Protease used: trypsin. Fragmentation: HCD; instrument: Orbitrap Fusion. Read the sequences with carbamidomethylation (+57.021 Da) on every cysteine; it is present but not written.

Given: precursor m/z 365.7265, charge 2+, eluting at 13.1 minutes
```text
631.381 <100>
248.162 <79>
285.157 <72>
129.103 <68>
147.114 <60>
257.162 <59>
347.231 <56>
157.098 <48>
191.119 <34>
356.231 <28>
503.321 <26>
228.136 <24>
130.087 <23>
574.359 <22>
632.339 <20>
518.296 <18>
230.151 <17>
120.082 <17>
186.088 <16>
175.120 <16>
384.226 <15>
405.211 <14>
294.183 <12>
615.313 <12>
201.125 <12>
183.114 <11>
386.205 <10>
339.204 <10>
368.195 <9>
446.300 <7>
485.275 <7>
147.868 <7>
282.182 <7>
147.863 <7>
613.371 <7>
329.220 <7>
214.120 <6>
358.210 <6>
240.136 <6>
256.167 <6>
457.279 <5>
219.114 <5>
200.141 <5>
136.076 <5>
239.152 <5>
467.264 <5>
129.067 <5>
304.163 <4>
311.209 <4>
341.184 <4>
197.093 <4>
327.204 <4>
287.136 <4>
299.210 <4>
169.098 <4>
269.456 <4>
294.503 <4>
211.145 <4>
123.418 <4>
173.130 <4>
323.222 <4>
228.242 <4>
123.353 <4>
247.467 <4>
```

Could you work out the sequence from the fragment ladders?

In neutral form, the 2+ precursor at m/z 365.7265 has a mass of 729.438 Da.

y ions in order from the C-terminus, measured from water plus a proton (19.018):
y1 147.114: +128.096 = K
y2 248.162: +101.048 = T
y3 347.231: +99.069 = V
y4 446.300: +99.069 = V
y5 503.321: +57.021 = G
y6 574.359: +71.038 = A
y7 631.381: +57.022 = G
Last y ion to MH+: 99.06 = V

Series: b; read from: N-terminus; start: a proton (1.007):
b? 157.098: +156.091 = possibly R, or G + V (order not shown)
b? 228.136: +71.038 = A
b? 285.157: +57.021 = G
b? 384.226: +99.069 = V
MH+ - H2O - last b ion: 328.21 = an unresolved gap

The peptide in the match is VGAGVVTK, at 729.438 Da by calculation.

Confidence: very strong, 99%
Identified fragments: 129.067: GA internal | 129.103: a2 | 130.087: y1-NH3 | 147.114: y1 | 157.098: b2 | 173.130: VT-CO internal | 183.114: VT-H2O internal | 186.088: GAG internal | 200.141: a3 | 201.125: VT internal | 228.136: b3 | 230.151: y2-H2O | 248.162: y2 | 256.167: GVV internal | 257.162: a4 | 285.157: b4 | 327.204: AGVV internal | 329.220: y3-H2O | 347.231: y3 | 356.231: a5 | 384.226: b5 | 446.300: y4 | 503.321: y5 | 574.359: y6 | 613.371: y7-H2O | 631.381: y7